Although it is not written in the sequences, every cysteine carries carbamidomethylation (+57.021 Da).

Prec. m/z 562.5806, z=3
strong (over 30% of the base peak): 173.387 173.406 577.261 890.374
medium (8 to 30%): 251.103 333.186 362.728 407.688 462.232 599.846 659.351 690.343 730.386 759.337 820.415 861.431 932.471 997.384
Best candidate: DYDTCVAMAQEQVR - high, 90%
Modified residues: only the fixed ones | Formula: C68H108N20O26S2 | Theoretical neutral mass: 1684.7185 Da | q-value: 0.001 | Protein's organism: Ferrimicrobium acidiphilum | Observed mass: 1684.720 Da | Residues the ladder does not order: D1-V6, Q10-R14
Labelled peaks: 659.35 is y5; 730.39 is y6; 861.43 is y7; 932.47 is y8; 251.10 is a2

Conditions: Species sampled: Ferrimicrobium acidiphilum DSM 19497. Conditions of this sample: run type: fraction series; strain: DSM 19497; material: cells; fraction: basic reverse phase fraction 05. Protease for the digest: trypsin. Spectra from Orbitrap Fusion, fragmentation method HCD.